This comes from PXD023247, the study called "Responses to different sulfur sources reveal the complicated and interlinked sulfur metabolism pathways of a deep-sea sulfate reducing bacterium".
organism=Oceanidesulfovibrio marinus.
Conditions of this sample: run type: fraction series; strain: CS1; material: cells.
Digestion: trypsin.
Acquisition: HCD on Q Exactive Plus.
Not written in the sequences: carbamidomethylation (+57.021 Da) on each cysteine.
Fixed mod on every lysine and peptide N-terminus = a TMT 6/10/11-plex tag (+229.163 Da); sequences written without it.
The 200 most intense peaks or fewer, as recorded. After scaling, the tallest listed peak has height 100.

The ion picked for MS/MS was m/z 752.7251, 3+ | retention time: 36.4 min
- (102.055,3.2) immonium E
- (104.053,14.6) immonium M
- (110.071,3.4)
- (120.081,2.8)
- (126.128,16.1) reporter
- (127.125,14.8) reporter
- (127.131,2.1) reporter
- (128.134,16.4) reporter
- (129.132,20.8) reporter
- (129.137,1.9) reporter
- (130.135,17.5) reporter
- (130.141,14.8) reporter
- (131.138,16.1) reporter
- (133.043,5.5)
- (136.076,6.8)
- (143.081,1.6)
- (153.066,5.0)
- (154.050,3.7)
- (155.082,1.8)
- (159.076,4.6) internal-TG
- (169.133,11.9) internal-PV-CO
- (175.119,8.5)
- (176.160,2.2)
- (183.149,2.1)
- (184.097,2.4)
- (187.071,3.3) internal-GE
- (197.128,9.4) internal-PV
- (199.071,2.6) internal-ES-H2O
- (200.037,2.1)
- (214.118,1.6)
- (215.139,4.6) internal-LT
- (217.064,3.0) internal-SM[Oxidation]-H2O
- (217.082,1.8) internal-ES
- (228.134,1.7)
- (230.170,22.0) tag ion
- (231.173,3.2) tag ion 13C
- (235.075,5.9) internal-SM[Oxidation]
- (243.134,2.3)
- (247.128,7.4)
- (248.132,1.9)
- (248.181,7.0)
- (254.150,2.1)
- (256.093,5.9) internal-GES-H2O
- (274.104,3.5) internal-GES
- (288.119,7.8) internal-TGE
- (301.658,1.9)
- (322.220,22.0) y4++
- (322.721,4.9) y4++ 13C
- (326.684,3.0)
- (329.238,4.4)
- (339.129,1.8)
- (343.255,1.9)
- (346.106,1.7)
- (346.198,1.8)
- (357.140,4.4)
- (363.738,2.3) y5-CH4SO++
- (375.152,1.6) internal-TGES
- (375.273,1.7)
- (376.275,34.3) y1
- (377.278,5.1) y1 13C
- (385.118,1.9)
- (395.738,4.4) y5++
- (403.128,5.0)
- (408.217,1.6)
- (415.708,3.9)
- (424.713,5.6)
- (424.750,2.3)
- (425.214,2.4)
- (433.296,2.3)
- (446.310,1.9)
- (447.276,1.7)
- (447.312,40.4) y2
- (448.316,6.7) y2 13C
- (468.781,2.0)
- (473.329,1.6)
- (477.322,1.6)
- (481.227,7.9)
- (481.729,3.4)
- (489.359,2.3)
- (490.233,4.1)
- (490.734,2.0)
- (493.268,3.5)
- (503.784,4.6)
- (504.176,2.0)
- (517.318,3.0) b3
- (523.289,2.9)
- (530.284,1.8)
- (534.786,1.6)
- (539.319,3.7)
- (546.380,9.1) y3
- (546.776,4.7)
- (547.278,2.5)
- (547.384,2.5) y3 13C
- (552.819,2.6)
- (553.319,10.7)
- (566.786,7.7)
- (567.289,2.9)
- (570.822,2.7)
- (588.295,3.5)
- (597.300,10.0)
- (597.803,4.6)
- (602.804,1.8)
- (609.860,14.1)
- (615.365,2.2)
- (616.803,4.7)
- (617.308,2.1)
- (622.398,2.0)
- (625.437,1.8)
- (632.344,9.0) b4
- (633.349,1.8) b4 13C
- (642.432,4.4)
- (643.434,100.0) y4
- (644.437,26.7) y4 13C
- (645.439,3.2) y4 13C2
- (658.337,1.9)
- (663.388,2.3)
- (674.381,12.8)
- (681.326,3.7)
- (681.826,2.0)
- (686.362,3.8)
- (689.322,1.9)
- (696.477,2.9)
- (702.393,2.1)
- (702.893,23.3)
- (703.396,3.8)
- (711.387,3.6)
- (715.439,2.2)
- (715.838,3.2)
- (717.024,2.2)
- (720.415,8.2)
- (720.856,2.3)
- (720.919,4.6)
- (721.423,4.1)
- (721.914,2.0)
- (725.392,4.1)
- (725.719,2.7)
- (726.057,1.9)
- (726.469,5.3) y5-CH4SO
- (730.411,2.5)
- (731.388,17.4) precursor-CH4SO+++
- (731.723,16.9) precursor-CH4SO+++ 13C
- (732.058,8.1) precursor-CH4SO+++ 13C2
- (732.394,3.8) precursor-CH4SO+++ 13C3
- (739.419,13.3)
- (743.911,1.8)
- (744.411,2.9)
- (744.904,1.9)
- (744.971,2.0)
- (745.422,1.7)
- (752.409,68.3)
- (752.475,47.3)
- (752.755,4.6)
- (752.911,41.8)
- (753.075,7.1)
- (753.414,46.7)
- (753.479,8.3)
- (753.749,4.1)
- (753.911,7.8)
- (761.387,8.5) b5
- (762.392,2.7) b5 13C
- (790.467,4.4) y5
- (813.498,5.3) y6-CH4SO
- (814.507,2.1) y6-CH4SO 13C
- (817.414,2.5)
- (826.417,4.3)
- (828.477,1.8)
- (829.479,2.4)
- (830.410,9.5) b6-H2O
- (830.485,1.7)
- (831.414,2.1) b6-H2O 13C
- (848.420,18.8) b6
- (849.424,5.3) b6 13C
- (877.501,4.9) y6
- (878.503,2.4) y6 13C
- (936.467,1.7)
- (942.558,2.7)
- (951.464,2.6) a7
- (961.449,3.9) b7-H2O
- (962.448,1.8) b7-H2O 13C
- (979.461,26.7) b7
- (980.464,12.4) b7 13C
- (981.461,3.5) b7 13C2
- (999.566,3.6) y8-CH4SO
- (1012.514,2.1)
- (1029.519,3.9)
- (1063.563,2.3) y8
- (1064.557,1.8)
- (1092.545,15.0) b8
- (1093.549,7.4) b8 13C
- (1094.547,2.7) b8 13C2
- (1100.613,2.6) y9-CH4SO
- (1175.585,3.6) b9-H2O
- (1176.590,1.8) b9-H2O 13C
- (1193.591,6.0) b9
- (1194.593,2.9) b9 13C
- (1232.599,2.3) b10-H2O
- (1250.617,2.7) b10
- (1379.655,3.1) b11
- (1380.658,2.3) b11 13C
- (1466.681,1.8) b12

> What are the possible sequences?
SSLDESMLTGESM[Oxidation]PVAK
P(correct): 0.99

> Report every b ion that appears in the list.
b3, b4, b5, b6, b7, b8, b9, b10, b11 and b12.

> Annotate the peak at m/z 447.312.
The signal at m/z 447.312 corresponds to y2, namely the last 2 residues (AK), charge 1+.

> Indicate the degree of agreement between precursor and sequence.
The theoretical value, m/z 752.7216, yields a relative error of +4.6 ppm.

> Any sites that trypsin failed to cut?
Zero.